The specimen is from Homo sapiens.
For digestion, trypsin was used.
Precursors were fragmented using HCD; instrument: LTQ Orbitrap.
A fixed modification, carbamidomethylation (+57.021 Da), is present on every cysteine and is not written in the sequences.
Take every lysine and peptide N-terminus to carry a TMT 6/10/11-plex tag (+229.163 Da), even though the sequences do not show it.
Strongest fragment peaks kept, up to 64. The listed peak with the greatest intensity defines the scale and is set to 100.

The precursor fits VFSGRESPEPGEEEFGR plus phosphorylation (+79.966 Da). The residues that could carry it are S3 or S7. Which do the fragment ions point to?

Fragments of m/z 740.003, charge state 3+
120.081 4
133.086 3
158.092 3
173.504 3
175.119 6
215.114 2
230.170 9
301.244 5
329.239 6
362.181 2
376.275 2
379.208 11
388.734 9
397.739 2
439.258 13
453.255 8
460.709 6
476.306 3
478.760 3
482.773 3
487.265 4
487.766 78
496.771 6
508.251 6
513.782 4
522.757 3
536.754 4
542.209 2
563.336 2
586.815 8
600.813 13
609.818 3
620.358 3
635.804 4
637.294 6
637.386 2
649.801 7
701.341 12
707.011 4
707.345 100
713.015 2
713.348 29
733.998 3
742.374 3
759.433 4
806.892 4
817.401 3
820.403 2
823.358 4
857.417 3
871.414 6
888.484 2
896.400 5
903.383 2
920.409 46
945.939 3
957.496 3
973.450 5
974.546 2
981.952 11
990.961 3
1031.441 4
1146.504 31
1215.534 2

Fits S7, not S3: b5++ at 388.734, b6++ at 453.255 and b4+ at 620.358. site: S7 | peptide: VFSGRES(+79.97)PEPGEEEFGR.

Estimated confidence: 99%
Assigned peaks: 175.119 = y1+, 379.208 = y3+, 508.251 = y4+, 637.294 = y5+, 823.358 = y7+, 920.409 = y8+, 460.709 = y8++, 1146.504 = y10+, 329.239 = b1+, 476.306 = b2+, 563.336 = b3+, 620.358 = b4+, 388.734 = b5++, 453.255 = b6++, 536.754 = b7++, 649.801 = b9++, 158.092 = y1-NH3+, 215.114 = y2-NH3+, 362.181 = y3-NH3+, 903.383 = y8-NH3+, 1031.441 = y9-H2O+, 1215.534 = y11-H3PO4+, 896.400 = y16-H3PO4++, 759.433 = b5-NH3+, 888.484 = b6-NH3+, 487.766 = b7-H3PO4++, 600.813 = b9-H3PO4++, 742.374 = b12-H3PO4++, 806.892 = b13-H3PO4++, 871.414 = b14-H3PO4++, 973.450 = b16-H3PO4++, 301.244 = a1+, 707.345 = precursor-H3PO4+++, 733.998 = precursor-H2O+++, 542.209 = internal PGEEE, 120.081 = immonium F, 230.170 = intact tag